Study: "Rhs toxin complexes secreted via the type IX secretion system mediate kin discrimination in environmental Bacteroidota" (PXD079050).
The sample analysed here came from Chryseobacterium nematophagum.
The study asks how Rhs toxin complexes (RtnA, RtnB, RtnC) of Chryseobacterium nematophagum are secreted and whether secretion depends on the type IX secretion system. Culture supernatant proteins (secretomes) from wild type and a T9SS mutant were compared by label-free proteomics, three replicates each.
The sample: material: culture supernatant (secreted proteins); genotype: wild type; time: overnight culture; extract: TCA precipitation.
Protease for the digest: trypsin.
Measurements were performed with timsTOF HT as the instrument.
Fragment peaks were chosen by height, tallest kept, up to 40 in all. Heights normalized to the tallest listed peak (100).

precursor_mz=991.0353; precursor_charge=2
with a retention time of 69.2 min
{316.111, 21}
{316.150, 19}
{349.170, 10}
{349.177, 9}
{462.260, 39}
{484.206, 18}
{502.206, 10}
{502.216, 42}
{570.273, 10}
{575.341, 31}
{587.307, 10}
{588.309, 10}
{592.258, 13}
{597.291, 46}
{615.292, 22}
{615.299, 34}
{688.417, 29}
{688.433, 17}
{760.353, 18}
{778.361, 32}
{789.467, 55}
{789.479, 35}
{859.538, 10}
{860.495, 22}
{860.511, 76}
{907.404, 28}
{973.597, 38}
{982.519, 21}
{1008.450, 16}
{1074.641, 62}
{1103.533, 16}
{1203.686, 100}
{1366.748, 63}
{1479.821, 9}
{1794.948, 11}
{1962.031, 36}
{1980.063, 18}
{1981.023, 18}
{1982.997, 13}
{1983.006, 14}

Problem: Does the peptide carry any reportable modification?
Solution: Yes, report deamidation on N16.

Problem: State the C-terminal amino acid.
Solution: Lysine, symbol K.

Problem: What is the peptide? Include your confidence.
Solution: SVEADLYETLATLLLN(deam)SK
Match confidence: high, 85%
Could also be: another sequence or form - very low, 15%

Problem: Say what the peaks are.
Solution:
m/z 1203.69: y11
m/z 860.51: y8
m/z 1366.75: y12
m/z 1074.64: y10
m/z 789.47: y7
m/z 597.29: b6-18
m/z 502.22: b5
m/z 462.26: y4
m/z 973.60: y9
m/z 615.30: b6
m/z 778.36: b7
m/z 575.34: y5
m/z 688.42: y6
m/z 907.40: b8
m/z 982.52: precursor-17^2
m/z 316.15: b3
m/z 484.21: b5-18
m/z 760.35: b7-18
m/z 1008.45: b9
m/z 1103.53: b10-18
m/z 1794.95: y16
m/z 587.31: a6
m/z 349.17: y3
m/z 1479.82: y13

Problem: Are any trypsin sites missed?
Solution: No.

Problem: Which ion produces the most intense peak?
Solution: At m/z 1203.686: y11, corresponding to the last 11 residues (ETLATLLLNSK), charge 1+.

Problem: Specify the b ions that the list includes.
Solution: b3, b5, b6, b7, b8 and b9.

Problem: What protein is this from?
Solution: Uncharacterized protein (D1632_11715, A0A3M7L8K2), residues 141 to 158 (other genes whose proteins hold it: 1).